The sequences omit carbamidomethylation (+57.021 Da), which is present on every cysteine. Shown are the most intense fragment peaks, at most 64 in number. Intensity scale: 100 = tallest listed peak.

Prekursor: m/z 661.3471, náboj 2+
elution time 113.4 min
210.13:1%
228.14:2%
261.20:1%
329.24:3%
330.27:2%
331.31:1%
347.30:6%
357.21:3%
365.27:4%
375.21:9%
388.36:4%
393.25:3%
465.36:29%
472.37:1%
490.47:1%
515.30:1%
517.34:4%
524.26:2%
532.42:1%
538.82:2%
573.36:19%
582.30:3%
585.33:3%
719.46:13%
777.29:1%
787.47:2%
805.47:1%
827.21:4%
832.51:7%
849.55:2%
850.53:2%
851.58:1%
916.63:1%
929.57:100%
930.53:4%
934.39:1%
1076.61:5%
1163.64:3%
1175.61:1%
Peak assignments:
| m/z | ion |
|---|---|
| 228.14 | b3-H2O+ |
| 365.27 | a4+ |
| 375.21 | b4-H2O+ |
| 388.36 | y4+ |
| 393.25 | b4+ |
| 465.36 | y9++ |
| 517.34 | y5+ |
| 538.82 | y10++ |
| 573.36 | y11-H2O++ |
| 582.30 | y11++ |
| 585.33 | b6-H2O+ |
| 719.46 | y7+ |
| 787.47 | b8-H2O+ |
| 805.47 | b8+ |
| 832.51 | y8+ |
| 929.57 | y9+ |
| 930.53 | y9+ isotope |
| 1076.61 | y10+ |
| 1163.64 | y11+ |
| 1175.61 | b12+ |
Top hit: GTSFPIAMEGALK - 0.99
PTMs: none | Molecular formula: C59H96N14O18S | Monoisotopic mass: 1320.6748 Da | Matched intensity: 86% | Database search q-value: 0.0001 | Protein: Glutamine--fructose-6-phosphate aminotransferase [isomerizing] (glmS, A0A1Z3N4T2) | Location: 493-505 | Protein's organism: Bdellovibrio bacteriovorus | Precursor neutral mass: 1320.680 Da | Order not shown by the fragments: G1-T2, A7-M8, G10-L12

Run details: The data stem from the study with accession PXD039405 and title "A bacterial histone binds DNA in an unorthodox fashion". Proteins were subjected to digestion with trypsin. The peptide ions were fragmented by CID. MS2 resolution: low (0.5 m/z tolerance).